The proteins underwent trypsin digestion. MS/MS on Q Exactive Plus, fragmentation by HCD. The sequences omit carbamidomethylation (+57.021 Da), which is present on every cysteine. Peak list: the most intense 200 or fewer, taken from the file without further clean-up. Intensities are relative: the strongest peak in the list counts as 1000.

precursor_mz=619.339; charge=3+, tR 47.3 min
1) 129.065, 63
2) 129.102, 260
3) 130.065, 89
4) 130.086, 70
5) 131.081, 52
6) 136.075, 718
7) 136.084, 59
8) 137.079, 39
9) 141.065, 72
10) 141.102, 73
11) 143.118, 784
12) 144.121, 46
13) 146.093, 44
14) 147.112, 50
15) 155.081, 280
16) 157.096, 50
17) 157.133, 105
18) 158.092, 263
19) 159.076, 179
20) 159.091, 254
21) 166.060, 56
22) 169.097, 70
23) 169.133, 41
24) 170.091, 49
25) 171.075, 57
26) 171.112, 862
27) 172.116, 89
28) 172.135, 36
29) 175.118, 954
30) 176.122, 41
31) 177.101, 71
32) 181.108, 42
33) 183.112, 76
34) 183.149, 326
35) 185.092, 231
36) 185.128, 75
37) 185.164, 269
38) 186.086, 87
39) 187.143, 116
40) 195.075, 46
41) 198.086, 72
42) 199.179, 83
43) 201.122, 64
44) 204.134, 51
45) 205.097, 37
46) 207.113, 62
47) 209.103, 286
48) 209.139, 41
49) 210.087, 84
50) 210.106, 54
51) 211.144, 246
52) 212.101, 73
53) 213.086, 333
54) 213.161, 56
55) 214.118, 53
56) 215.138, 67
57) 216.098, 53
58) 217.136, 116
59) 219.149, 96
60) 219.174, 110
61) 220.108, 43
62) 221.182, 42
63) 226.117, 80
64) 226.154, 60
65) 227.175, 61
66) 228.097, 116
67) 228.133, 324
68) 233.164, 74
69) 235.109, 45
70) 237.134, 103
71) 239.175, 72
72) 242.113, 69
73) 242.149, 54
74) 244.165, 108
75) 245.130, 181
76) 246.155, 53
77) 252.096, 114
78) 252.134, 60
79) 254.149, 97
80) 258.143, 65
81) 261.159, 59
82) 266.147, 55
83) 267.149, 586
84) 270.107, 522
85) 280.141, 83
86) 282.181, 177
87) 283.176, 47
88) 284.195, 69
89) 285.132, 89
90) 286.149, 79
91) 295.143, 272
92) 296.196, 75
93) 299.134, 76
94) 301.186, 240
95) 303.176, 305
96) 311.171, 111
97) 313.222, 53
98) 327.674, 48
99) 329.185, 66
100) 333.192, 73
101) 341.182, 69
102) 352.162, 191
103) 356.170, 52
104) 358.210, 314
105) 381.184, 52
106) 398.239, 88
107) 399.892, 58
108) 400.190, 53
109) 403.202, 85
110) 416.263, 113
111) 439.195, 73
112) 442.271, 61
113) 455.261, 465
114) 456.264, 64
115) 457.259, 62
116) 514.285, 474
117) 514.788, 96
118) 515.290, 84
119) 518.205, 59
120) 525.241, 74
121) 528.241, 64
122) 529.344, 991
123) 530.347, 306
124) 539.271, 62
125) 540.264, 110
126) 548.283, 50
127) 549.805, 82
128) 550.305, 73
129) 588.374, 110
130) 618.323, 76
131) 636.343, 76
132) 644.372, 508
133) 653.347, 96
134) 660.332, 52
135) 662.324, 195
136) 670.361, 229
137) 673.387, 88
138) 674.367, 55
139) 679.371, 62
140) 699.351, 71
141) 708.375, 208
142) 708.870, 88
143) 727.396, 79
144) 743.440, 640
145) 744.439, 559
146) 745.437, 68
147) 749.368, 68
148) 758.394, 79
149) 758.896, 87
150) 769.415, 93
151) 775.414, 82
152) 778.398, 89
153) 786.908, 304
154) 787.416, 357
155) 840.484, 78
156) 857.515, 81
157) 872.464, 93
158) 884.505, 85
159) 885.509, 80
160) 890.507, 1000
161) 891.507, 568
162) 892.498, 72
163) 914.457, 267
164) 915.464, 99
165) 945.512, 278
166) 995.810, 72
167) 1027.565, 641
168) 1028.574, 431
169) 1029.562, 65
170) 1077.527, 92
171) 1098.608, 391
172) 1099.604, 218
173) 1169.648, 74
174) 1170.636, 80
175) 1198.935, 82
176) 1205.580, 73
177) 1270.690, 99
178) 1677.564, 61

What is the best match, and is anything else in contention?
1. LGLGTGSTAAHFVDLLGAR: confident, 99%

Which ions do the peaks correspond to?
int. GA = 129.065; int. GT-CO = 131.081; int. GT-H2O = 141.065; a2 = 143.118; a2 isotope = 144.121; y1-NH3 = 158.092; int. GT = 159.076; b2 = 171.112; b2 isotope = 172.116; y1 = 175.118; y1 isotope = 176.122; int. AH-CO = 181.108; int. GTG-H2O = 198.086; int. LL-CO = 199.179; int. AH = 209.103; int. AH isotope = 210.106; int. GTG = 216.098; int. LL = 227.175; int. GLG = 228.133; int. LGA = 242.149; y2 = 246.155; int. AAH = 280.141; b3 = 284.195; int. HF = 285.132; y3-NH3 = 286.149; y3 = 303.176; int. AHF = 356.170; int. TAAH = 381.184; y4 = 416.263; y9 2+ = 514.285; y9 2+ isotope = 514.788; y9 2+ 2nd isotope = 515.290; y5 = 529.344; y5 isotope = 530.347; b12-H2O 2+ = 548.283; y10 2+ = 549.805; y10 2+ isotope = 550.305; y6 = 644.372; y13-H2O 2+ = 670.361; y7 = 743.440; y7 isotope = 744.439; y7 2nd isotope = 745.437; y16-NH3 2+ = 778.398; y16 2+ = 786.908; y16 2+ isotope = 787.416; y8 = 890.507; y8 isotope = 891.507; y9 = 1027.565; y9 isotope = 1028.574; y10 = 1098.608; y10 isotope = 1099.604; y11 = 1169.648; y12 = 1270.690